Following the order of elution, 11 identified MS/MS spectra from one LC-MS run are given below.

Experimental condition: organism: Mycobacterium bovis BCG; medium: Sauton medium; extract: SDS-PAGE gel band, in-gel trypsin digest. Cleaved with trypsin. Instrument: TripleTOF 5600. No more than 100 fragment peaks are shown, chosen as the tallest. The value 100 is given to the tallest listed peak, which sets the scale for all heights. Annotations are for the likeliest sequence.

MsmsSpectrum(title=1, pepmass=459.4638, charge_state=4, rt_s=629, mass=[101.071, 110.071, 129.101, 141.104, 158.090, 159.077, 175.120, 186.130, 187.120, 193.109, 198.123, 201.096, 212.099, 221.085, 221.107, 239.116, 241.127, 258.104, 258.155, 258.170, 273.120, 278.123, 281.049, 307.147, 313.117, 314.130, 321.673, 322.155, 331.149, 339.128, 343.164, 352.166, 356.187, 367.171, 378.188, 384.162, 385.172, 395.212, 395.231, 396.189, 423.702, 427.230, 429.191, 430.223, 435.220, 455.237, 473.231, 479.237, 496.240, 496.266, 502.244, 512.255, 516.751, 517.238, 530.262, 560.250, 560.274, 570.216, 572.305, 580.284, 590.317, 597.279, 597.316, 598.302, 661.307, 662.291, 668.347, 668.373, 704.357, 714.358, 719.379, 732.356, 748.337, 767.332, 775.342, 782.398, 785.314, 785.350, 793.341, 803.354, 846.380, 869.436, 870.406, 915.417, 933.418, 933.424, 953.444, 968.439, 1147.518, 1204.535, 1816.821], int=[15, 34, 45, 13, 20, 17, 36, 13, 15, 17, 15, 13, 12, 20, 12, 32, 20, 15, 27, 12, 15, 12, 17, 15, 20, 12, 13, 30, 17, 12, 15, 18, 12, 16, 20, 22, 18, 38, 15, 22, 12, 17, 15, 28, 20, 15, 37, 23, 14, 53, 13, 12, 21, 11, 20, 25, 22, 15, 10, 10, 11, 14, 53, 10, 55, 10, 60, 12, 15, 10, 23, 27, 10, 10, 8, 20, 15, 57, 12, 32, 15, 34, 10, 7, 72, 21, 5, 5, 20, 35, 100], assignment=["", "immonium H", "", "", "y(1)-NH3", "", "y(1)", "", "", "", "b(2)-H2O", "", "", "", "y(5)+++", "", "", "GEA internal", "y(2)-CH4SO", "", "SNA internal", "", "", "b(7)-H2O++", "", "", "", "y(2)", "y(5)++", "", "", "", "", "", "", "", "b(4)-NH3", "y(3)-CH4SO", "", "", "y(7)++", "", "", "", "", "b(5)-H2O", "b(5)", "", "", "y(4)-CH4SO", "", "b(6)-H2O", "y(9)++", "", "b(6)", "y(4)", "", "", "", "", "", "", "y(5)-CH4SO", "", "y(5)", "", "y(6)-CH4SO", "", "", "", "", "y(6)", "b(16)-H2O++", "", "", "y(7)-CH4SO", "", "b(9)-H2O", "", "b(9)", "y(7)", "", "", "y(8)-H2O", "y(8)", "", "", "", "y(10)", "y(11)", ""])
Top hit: SKGEAGTGDVSNATTHM(+15.99)R (very high)
Calculated mass: 1833.8275 Da | Precursor mass error: -0.8 ppm | Intensity explained: 49% | Order not fixed by the main ion series: S1-A5, T15-H16

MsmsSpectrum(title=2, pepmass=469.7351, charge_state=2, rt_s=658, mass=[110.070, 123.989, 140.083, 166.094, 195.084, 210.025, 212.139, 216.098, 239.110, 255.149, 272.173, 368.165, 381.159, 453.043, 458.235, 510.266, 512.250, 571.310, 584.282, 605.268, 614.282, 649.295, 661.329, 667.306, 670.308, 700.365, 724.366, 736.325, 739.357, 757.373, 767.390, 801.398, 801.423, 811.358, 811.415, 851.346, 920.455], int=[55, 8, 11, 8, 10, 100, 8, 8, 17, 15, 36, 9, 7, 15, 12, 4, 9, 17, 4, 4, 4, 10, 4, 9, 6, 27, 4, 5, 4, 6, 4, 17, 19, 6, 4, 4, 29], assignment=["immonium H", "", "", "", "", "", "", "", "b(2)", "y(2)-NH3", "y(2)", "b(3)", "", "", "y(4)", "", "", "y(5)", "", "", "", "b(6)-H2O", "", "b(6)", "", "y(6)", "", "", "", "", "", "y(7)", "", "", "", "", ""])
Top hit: HTELGEPR (very high)
Calculated mass: 937.4617 Da | Precursor mass error: -6.5 ppm | Intensity explained: 43% | Order not fixed by the main ion series: G5-E6, P7-R8

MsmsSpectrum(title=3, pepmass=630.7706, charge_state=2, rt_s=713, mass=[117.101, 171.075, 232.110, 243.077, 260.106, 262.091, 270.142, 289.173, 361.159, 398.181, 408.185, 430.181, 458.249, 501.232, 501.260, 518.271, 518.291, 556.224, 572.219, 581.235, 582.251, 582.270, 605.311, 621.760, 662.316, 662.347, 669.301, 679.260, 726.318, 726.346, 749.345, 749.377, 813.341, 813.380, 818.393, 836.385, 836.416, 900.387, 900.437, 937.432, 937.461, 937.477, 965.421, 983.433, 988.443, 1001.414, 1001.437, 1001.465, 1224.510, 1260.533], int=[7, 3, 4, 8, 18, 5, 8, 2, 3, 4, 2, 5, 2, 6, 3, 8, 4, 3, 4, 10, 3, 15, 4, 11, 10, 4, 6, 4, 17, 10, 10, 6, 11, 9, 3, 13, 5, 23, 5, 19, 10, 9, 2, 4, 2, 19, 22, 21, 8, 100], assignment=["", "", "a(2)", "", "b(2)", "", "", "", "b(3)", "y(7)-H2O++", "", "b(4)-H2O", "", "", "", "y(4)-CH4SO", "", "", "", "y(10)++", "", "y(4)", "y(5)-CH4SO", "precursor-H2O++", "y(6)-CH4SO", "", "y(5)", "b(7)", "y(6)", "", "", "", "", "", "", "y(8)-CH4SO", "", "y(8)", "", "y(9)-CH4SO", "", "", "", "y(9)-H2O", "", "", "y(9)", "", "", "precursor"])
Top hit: VC(+57.02)TSSGSPM(+15.99)YR (very high)
Calculated mass: 1259.5275 Da | Precursor mass error: -0.6 ppm | Intensity explained: 61% | Order not fixed by the main ion series: P8-R11

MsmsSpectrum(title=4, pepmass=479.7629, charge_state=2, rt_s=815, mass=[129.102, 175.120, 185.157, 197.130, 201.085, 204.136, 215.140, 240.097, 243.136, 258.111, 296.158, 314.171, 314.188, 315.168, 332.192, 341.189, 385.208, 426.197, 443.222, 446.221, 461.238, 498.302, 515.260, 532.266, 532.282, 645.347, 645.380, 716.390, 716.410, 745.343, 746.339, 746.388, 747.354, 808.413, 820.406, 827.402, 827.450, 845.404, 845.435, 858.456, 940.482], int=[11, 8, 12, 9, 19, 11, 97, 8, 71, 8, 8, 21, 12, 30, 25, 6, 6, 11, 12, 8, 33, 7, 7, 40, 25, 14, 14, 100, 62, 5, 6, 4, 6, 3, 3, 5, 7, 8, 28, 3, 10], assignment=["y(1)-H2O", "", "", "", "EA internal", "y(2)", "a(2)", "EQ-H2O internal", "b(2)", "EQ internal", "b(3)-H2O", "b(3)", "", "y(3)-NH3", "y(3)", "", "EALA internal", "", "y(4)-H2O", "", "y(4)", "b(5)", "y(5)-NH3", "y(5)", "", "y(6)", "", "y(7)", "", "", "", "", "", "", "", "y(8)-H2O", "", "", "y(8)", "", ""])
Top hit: LEALAEQGK (very high)
Calculated mass: 957.5131 Da | Precursor mass error: -1.9 ppm | Intensity explained: 72% | Order not fixed by the main ion series: G8-K9

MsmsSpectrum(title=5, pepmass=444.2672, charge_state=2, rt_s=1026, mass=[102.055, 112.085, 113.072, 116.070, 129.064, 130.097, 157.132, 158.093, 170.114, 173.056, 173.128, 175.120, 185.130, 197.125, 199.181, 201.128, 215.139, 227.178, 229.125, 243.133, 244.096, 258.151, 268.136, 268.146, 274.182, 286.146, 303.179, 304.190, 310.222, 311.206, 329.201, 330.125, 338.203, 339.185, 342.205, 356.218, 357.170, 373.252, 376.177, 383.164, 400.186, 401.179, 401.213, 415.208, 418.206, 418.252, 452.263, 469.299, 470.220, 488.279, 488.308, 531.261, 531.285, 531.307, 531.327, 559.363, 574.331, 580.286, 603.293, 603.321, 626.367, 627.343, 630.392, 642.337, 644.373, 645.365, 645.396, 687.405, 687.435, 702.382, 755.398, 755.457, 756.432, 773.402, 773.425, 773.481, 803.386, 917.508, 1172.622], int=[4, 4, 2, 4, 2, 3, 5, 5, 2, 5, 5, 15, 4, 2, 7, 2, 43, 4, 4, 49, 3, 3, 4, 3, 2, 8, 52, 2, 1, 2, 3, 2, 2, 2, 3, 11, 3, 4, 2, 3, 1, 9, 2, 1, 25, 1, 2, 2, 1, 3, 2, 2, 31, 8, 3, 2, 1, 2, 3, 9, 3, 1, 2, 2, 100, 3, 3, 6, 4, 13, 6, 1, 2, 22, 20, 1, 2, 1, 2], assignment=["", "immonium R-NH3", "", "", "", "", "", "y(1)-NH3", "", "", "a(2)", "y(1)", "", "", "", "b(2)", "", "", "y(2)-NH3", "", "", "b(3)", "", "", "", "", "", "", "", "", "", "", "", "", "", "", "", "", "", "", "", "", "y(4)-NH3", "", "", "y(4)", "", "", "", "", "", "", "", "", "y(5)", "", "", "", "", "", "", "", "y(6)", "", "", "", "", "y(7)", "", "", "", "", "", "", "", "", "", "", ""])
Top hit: SLGVLTAAR (high)
Calculated mass: 886.5236 Da | Precursor mass error: -4.2 ppm | Intensity explained: 9% | Order not fixed by the main ion series: S1-L2, T6-A8

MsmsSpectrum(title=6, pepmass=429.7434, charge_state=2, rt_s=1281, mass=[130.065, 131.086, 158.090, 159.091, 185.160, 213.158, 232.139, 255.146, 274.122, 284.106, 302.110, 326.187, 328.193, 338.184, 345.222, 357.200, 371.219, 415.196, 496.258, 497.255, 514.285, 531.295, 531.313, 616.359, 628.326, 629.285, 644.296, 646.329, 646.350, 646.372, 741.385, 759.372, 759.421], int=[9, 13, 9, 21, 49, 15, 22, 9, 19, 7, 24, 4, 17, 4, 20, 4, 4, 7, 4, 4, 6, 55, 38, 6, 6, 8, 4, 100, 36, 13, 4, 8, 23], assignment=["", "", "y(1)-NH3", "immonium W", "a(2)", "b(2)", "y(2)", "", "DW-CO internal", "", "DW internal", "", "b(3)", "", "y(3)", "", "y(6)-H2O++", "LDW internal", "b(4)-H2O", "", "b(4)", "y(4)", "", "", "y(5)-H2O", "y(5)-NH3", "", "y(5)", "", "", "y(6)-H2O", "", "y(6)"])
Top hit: VLDWLGR (very high)
Calculated mass: 857.4759 Da | Precursor mass error: -4.3 ppm | Intensity explained: 72% | Order not fixed by the main ion series: G6-R7

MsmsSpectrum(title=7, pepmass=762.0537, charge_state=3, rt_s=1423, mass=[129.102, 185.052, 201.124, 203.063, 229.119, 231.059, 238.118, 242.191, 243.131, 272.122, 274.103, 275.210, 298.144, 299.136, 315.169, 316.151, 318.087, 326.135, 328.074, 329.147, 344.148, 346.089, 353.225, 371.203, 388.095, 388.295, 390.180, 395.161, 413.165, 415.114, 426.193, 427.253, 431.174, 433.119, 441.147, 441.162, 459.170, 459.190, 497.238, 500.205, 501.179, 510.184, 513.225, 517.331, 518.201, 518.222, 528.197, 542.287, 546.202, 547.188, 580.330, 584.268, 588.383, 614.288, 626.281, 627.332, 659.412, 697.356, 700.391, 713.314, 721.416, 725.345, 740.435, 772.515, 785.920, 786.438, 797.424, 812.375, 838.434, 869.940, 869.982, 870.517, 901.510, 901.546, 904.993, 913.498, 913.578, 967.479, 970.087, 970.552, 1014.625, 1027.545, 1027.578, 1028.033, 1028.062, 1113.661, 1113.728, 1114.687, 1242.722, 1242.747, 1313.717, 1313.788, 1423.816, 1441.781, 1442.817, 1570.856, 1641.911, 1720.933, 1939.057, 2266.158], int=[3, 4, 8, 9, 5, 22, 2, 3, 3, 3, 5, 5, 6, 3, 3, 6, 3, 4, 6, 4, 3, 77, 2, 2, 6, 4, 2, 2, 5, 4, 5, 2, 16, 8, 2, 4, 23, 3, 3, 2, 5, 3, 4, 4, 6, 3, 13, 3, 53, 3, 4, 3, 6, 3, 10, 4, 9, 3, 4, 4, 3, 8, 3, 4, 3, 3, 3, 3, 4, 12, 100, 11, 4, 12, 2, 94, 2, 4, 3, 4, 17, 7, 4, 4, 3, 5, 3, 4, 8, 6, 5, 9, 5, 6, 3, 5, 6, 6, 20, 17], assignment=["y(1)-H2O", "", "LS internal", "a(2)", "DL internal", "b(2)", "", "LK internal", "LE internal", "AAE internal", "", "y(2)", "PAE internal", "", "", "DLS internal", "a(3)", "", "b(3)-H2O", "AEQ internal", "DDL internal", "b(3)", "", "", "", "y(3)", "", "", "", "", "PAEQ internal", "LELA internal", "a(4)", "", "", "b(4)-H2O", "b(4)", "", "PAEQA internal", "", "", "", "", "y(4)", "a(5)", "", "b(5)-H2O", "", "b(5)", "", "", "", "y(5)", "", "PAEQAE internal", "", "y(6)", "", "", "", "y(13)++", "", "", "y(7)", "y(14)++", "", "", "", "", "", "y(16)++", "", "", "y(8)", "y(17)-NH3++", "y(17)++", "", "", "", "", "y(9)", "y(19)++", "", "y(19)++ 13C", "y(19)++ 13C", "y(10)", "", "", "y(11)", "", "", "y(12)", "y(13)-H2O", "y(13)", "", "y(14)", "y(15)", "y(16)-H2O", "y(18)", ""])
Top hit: DDDLSPAEQAEVLELAAELKK (very high)
Calculated mass: 2283.1482 Da | Precursor mass error: -3.9 ppm | Intensity explained: 75% | Order not fixed by the main ion series: none

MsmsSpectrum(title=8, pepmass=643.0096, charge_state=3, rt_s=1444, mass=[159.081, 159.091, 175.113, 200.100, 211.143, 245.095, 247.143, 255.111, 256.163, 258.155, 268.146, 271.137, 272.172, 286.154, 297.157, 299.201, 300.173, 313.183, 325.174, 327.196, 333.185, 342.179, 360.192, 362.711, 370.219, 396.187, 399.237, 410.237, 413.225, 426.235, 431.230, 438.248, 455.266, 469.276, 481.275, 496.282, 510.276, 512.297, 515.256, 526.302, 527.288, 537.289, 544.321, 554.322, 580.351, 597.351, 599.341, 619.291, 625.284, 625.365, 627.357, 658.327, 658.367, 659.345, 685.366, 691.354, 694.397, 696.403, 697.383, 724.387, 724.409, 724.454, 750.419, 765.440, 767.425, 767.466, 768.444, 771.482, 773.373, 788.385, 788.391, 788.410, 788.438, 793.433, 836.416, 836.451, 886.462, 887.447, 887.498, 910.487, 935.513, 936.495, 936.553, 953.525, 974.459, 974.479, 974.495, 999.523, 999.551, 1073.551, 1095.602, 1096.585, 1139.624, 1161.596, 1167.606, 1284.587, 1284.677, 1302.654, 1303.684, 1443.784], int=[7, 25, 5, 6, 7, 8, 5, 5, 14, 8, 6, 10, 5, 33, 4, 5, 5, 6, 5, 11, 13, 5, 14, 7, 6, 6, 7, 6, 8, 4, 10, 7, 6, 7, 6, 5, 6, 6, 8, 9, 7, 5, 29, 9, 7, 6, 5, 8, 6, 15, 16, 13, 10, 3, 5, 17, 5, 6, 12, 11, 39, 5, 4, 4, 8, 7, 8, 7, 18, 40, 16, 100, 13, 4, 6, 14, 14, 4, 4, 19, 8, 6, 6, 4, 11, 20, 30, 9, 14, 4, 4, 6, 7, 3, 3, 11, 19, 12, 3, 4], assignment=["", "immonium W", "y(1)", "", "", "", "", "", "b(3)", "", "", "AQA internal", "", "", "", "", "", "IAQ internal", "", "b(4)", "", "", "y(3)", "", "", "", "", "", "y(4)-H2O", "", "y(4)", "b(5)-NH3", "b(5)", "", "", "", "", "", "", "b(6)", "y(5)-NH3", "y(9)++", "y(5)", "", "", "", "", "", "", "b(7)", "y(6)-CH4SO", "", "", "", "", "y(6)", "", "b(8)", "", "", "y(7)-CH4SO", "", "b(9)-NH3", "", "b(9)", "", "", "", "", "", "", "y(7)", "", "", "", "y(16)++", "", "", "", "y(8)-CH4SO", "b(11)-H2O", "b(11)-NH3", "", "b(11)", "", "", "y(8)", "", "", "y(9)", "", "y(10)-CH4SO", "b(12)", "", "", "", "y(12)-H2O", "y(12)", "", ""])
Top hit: AAIAQAVAASVWPM(+15.99)IAANR (very high)
Calculated mass: 1926.0146 Da | Precursor mass error: -3.9 ppm | Intensity explained: 48% | Order not fixed by the main ion series: A1-I3, A17-N18

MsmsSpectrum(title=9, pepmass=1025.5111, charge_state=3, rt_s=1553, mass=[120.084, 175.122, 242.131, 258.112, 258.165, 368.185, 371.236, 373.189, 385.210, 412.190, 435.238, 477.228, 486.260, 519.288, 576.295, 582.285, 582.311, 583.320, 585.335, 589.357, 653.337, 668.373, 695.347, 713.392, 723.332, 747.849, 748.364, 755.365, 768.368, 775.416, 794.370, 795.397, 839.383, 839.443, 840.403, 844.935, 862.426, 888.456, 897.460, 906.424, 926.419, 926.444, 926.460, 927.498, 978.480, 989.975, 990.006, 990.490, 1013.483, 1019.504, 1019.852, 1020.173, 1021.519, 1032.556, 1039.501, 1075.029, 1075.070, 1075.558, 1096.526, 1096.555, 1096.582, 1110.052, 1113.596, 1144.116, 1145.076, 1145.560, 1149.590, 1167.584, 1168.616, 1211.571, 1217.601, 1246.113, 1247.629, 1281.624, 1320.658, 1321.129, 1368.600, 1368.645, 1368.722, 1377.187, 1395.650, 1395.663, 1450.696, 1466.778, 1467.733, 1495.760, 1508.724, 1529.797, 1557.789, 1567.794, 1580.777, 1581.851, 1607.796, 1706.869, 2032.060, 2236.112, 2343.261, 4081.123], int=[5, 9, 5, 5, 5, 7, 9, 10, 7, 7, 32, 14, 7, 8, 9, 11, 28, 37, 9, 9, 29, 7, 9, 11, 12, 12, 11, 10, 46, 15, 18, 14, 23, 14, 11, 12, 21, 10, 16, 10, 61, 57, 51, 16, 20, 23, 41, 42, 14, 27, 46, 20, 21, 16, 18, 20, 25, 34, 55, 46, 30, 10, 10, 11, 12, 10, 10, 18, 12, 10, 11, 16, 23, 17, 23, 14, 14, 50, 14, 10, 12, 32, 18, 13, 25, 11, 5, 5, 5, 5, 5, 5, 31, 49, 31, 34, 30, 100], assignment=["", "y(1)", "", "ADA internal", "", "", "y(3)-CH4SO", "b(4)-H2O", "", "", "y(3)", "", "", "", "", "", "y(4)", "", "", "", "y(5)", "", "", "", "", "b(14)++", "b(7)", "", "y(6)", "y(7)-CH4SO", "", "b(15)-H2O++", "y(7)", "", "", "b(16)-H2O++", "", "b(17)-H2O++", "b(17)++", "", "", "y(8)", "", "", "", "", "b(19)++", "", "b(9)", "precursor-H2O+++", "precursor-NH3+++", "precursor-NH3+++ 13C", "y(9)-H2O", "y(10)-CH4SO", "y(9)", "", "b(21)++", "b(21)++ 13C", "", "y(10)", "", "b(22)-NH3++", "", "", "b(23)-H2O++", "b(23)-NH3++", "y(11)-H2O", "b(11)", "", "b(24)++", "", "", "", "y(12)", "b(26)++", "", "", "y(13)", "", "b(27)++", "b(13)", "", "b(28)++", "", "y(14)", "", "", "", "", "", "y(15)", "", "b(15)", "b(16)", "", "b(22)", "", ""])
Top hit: AFTAVEEHQGPVEVLVSNAGLSADAFLM(+15.99)R (very high)
Calculated mass: 3073.5179 Da | Precursor mass error: -2.1 ppm | Intensity explained: 51% | Order not fixed by the main ion series: A1-E7, H8-Q9, G10-P11, V12-E13, N18-A19

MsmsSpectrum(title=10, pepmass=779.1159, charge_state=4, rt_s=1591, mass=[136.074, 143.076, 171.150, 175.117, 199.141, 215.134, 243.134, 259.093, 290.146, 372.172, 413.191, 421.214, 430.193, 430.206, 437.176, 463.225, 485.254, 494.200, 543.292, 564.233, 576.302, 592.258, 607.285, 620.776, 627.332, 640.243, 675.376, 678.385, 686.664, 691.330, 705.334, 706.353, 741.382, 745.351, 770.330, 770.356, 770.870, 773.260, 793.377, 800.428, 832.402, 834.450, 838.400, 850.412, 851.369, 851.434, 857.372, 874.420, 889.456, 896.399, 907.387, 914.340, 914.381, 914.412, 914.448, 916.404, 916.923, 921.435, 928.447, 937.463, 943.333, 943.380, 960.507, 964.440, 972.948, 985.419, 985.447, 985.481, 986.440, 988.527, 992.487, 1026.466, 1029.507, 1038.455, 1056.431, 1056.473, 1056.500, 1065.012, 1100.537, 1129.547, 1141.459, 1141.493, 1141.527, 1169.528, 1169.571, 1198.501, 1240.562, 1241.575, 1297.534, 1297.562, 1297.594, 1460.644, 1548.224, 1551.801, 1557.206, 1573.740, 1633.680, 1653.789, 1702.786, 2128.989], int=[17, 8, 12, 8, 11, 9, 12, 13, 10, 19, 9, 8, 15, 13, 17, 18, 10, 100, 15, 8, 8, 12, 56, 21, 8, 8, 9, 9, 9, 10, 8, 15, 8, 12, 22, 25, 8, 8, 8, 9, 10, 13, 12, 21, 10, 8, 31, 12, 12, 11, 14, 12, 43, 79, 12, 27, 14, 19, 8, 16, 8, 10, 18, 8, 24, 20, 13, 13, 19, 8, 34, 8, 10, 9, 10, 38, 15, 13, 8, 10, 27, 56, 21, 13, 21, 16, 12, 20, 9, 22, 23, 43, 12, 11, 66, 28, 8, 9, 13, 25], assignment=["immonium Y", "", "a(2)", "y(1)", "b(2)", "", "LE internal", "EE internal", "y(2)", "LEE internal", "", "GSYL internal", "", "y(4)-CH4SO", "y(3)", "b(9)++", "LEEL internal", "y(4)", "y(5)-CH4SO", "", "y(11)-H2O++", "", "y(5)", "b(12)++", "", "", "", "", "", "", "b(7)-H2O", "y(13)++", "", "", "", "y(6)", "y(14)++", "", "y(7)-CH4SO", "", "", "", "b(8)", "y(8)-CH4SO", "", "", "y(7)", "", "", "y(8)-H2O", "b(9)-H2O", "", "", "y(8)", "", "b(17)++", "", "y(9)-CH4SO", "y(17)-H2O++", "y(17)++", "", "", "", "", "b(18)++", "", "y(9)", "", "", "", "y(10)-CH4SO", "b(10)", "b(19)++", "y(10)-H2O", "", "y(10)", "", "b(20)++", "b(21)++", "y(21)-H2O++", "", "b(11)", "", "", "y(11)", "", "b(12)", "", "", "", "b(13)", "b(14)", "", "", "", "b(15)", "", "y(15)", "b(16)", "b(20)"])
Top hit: VVIGHC(+57.02)GDSTDVGYLEELIAAGSYLGM(+15.99)DR (very high)
Calculated mass: 3112.4482 Da | Precursor mass error: -4.4 ppm | Intensity explained: 61% | Order not fixed by the main ion series: I3-D8

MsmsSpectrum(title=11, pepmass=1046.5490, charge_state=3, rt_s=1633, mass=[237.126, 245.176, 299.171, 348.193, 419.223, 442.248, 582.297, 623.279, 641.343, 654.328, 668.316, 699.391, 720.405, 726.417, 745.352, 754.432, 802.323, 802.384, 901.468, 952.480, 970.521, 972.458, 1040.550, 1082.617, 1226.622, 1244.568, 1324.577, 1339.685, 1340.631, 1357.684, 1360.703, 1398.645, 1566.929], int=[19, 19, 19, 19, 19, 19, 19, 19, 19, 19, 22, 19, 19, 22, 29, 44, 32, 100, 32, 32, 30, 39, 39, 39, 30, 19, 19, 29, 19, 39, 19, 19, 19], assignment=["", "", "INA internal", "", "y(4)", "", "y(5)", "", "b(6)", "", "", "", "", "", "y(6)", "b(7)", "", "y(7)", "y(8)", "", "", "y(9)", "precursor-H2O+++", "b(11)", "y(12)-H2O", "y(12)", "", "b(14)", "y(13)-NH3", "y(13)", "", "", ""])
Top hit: ITPTEVLSAAVADAGVATLINASAVGYYGNTK (high)
Calculated mass: 3136.6292 Da | Precursor mass error: -1.3 ppm | Intensity explained: 59% | Order not fixed by the main ion series: I1-V6, S8-V11, A12-A14, G15-L19, N21-S23, G29-K32